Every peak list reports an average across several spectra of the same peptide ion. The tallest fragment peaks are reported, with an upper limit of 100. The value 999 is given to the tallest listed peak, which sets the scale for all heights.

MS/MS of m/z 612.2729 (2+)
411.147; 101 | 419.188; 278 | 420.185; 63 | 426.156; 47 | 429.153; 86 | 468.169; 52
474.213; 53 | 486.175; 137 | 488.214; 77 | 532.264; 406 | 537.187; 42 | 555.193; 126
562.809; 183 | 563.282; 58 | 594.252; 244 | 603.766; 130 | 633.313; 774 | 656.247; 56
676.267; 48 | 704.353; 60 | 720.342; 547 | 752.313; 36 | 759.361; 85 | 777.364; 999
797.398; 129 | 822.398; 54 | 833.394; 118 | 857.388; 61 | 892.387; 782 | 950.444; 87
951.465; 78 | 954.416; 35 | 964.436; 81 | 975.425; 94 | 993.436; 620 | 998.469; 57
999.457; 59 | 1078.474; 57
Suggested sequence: ETTDGSTIEDR [99%]
Chemical formula: C47H78N14O24
Calculated mass: 1222.5313 Da
Share of listed intensity explained: 71%
Bond coverage: 7 of 10
Residues whose order the peaks leave open: E1-T2, E9-R11
Identified fragments: 419.188 [y3], 420.185 [y3 M+1], 429.153 [b4-H2O], 486.175 [b5-H2O], 488.214 [y9-H2O++], 532.264 [y4], 633.313 [y5], 720.342 [y6], 759.361 [y7-H2O], 777.364 [y7], 892.387 [y8], 975.425 [y9-H2O], 993.436 [y9]

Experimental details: The sample originates from Zea mays. Fragmentation method: CID.